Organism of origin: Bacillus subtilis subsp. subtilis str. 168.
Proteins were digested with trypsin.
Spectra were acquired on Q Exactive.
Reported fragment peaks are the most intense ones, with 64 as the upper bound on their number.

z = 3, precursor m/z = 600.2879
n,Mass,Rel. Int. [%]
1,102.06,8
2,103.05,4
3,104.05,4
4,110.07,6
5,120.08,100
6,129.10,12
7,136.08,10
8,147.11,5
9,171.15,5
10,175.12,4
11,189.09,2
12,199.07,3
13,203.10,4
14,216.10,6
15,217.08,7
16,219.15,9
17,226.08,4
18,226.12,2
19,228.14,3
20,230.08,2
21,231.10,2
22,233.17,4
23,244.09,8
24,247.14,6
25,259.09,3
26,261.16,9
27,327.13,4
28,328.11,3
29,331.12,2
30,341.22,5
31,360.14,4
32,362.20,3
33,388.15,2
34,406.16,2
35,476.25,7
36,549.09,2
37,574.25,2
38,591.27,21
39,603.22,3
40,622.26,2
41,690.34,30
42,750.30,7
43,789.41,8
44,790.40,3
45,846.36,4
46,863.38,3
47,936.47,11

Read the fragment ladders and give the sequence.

The 3+ precursor at m/z 600.2879 corresponds to a neutral mass of 1797.842 Da.

y ions read from the C-terminal end; the starting point is water plus a proton (19.018):
y1 147.11: +128.09 = K
y2 261.16: +114.05 = N
y3 362.20: +101.04 = T
y4 476.25: +114.05 = N
y5 591.27: +115.02 = D
y6 690.34: +99.07 = V
y7 789.41: +99.07 = V
y8 936.47: +147.06 = F
Remainder from the last y ion to MH+: 862.38 = an unread stretch

b ions read from the N-terminal end; the starting point is a proton (1.007):
b2 244.09: +243.08 = a gap that could be D + Q, or E + N, or G + W
b? 603.22: +359.13 = an unread stretch
b? 750.30: +147.08 = F
b? 863.38: +113.08 = L/I

These steps get as far as [gap 243.08][gap 359.13]FLFVVDNTNK, leaving the gaps open. L stands for leucine or isoleucine, which have the same mass.

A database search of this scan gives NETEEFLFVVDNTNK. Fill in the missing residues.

The gap of 243.08 is NE, calculated 243.086.
The gap of 359.13 is TEE, calculated 359.133.
Calculated mass 1797.842 Da; observed 1797.842 Da.

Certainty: near certain
Interpreted peaks: 102.06 -> imm(E); 120.08 -> imm(F); 129.10 -> y1-H2O; 147.11 -> y1; 216.10 -> a2; 219.15 -> int. FV-CO; 226.08 -> b2-H2O; 230.08 -> int. DN; 244.09 -> b2; 247.14 -> int. FV; 259.09 -> int. EE; 261.16 -> y2; 327.13 -> b3-H2O; 328.11 -> b3-NH3; 331.12 -> int. DNT; 360.14 -> int. ETE; 362.20 -> y3; 388.15 -> int. EEF-H2O; 406.16 -> int. EEF; 476.25 -> y4; 574.25 -> y5-NH3; 591.27 -> y5; 603.22 -> b5; 690.34 -> y6; 750.30 -> b6; 789.41 -> y7; 846.36 -> b7-NH3; 863.38 -> b7; 936.47 -> y8